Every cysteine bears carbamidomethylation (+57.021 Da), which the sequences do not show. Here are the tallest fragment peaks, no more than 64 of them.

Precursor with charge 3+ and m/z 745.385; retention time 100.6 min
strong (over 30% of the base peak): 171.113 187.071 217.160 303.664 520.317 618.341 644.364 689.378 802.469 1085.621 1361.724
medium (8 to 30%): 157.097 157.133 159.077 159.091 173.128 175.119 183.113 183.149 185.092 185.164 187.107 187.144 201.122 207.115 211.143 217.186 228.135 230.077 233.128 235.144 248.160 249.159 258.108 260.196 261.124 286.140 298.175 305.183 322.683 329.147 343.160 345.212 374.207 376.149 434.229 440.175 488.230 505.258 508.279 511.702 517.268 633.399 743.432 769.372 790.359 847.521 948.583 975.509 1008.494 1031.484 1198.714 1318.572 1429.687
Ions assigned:
y2	260.196
y4	520.317
y5	633.399
y7	847.521
y8	948.583
y9	1085.621
y10	1198.714
b2	187.071
b3	286.140
b4	343.160
a2	159.077
internal-VGA	228.135
internal-DNV	329.147
internal-LPY	374.207
Possible sequences: {"ADVGADNVMYIHTTLLPYLK": "90%"}
Matched intensity: 24% | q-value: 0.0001 | Protein match: CTP synthase (pyrG, Q8DWG1) | Residues: 163-182 | Species: Streptococcus mutans | Observed mass: 2233.133 Da | Residues whose order the peaks leave open: A1-D2, A5-Y10, T14-L15, P17-Y18, L19-K20

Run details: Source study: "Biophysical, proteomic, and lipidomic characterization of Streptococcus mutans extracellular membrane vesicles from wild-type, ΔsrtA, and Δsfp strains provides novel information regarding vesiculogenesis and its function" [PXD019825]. Organism(s): Streptococcus mutans serotype C. Streptococcus mutans wild type and deletion mutants of sortase A and the 4'-phosphopantetheinyl transferase Sfp were compared. These runs are the proteomes of cytoplasmic membrane preparations from each strain. The design tests how the gene deletions change the membrane proteome. Recorded for this sample: material: cytoplasmic membrane; medium: Terleckyj defined medium; genotype: wild type. Proteins were subjected to digestion with trypsin. Spectra from Q Exactive HF.